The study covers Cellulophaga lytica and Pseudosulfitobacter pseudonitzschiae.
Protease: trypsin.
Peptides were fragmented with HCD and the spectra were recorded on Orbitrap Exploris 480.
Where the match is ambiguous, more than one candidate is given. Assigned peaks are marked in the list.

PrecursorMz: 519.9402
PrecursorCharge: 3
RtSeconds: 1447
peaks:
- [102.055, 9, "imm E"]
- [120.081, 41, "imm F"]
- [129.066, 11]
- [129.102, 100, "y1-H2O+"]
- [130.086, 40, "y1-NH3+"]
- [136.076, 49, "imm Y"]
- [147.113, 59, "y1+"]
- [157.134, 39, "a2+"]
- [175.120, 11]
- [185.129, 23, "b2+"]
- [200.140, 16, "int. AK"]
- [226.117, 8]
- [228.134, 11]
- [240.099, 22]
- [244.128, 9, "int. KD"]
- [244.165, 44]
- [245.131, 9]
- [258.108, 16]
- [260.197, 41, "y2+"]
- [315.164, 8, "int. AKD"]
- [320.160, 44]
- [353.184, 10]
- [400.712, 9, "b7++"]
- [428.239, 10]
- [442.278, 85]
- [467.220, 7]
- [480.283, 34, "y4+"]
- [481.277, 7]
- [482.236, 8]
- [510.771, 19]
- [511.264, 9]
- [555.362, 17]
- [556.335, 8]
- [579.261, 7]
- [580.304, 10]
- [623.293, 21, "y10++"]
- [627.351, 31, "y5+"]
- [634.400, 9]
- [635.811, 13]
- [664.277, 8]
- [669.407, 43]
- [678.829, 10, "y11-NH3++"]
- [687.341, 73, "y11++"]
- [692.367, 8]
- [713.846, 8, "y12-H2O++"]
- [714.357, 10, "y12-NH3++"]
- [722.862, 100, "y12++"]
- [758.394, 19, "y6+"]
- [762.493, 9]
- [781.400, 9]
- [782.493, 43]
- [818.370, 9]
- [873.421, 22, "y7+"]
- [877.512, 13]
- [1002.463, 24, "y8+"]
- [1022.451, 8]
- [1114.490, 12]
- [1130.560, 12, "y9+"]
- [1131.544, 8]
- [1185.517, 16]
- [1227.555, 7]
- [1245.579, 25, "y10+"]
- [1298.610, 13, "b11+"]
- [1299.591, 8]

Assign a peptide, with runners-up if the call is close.
IAKDKEDMFGYIK, firm
Likely also present: EQLNIPVAR, 2+, precursor 520.30. Ions: 175.120 is y1+, 258.108 is b2+, 442.278 is y4+, 555.362 is y5+, 669.407 is y6+, 782.493 is y7+